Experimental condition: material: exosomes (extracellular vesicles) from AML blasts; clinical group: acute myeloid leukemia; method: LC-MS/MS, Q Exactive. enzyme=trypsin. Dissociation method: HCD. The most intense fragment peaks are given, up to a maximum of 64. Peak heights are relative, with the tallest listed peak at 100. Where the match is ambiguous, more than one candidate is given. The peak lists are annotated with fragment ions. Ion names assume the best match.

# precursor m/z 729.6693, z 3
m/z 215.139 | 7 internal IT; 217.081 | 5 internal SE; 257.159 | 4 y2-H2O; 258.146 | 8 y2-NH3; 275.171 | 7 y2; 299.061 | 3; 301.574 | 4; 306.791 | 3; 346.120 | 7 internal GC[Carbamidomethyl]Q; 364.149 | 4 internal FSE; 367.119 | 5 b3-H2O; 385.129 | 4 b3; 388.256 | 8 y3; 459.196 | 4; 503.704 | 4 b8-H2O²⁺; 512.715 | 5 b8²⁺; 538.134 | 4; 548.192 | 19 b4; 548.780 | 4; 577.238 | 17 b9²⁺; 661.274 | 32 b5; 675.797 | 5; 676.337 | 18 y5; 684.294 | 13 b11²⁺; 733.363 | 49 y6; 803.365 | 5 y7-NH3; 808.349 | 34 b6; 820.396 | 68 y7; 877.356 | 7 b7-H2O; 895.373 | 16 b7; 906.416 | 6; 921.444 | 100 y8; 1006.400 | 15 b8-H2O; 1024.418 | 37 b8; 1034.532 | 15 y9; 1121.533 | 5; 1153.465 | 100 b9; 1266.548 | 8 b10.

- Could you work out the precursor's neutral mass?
  2185.986 Da, which is the difference m/z − 1.00728 multiplied by 3.

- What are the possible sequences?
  {"C[Carbamidomethyl]SHYLFSEEITSGC[Carbamidomethyl]QLQK": "high"}

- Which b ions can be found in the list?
  b3, b4, b5, b6, b7, b8, b9, b10 and b11.